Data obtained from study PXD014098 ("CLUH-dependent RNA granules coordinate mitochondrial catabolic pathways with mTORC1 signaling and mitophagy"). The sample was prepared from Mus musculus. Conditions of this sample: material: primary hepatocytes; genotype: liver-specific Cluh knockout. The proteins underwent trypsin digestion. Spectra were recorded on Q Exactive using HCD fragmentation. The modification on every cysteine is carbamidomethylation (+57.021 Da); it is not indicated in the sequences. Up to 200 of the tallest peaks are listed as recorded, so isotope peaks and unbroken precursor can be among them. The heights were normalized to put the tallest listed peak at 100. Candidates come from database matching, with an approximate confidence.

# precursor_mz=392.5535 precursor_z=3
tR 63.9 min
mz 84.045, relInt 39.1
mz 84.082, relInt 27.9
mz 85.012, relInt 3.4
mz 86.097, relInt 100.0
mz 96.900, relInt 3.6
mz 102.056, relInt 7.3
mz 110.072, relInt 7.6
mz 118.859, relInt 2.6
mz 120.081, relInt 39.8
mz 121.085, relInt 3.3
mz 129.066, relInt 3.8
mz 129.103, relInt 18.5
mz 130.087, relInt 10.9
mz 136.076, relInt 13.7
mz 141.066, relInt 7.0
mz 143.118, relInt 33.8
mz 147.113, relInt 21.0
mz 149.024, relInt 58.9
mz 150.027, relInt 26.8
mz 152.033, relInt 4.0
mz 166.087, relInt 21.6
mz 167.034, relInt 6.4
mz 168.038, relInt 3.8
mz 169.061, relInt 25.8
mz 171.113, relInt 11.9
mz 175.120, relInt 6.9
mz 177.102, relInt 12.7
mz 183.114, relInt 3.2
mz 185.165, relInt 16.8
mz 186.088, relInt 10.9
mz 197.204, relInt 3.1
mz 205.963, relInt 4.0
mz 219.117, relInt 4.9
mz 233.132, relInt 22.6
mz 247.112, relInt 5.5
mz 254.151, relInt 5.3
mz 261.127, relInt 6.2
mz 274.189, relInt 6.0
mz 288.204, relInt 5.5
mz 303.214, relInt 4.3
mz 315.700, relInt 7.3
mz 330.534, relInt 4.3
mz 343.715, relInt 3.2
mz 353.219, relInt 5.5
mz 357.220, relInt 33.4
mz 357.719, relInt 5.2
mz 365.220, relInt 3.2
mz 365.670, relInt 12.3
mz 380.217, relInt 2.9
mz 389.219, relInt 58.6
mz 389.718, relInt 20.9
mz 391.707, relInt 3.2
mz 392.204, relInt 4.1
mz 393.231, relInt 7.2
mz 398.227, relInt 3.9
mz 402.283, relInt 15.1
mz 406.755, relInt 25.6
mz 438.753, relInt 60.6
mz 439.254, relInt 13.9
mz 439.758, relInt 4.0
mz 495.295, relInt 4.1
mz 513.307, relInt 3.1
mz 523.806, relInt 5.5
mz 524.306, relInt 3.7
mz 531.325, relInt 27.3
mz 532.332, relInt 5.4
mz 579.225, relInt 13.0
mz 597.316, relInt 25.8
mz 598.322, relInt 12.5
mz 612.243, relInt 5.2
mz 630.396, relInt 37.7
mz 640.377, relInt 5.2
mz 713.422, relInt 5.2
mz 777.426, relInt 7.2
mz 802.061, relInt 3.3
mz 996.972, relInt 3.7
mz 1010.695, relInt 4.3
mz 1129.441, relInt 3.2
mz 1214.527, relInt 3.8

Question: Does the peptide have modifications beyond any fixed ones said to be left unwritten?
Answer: Modified: yes (oxidation on M5).

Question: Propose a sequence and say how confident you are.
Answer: EGLVM[+15.9949]VEVRK
Probability: 99%
Not ruled out: none found

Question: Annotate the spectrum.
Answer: imm. E-H2O at 84.045, imm. K-NH3 at 84.082, imm. L/I at 86.097, a1 at 102.056, y1-H2O at 129.103, y1-NH3 at 130.087, int GL-CO at 143.118, y1 at 147.113, b2-H2O at 169.061, int GL at 171.113, int VM[+15.9949]-CO at 219.117, int VM[+15.9949] at 247.112, y2 at 303.214, y5 2+ at 315.700, y8 3+ at 330.534, y6-CH4SO 2+ at 357.220, y6-CH4SO 2+ 13C at 357.719, y6-H2O 2+ at 380.217, y6 2+ at 389.219, y6 2+ 13C at 389.718, y3 at 402.283, y7-CH4SO 2+ at 406.755, y7 2+ at 438.753, y7 2+ 13C at 439.254, y7 2+ 13C2 at 439.758, y8 2+ at 495.295, y9 2+ at 523.806, y9 2+ 13C at 524.306, y4 at 531.325, y4 13C at 532.332, y5 at 630.396, y6 at 777.426